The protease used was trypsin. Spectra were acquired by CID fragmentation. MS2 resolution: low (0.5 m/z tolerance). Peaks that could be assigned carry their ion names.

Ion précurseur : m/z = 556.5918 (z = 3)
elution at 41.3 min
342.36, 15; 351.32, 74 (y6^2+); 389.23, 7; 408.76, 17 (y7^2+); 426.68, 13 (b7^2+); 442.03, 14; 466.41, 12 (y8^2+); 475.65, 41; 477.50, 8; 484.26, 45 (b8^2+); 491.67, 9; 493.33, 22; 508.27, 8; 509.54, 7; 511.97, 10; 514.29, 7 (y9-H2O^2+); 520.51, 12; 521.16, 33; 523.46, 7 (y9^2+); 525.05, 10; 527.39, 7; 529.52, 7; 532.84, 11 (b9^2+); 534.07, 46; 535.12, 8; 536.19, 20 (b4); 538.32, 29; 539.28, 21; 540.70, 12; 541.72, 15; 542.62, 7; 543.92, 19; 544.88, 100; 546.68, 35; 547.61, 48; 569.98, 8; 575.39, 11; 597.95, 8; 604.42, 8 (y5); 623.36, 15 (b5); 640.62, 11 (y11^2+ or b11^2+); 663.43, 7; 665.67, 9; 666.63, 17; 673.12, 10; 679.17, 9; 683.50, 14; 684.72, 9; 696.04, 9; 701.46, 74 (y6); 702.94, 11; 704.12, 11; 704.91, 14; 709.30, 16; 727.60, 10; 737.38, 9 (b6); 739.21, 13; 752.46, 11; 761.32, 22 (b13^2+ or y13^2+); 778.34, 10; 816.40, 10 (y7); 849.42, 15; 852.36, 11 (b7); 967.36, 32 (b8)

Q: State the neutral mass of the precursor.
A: Mass (neutral) 1666.754 Da, computed as (m/z − 1.00728) × 3.

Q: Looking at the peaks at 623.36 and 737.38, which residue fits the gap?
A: The residue mass of asparagine (N) is 114.04, which matches the gap of 114.02.

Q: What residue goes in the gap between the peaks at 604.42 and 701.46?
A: The difference is 97.04, which corresponds to proline (P), residue mass 97.05.

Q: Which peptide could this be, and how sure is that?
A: FLQM(ox)SNDDPSQELK - near certain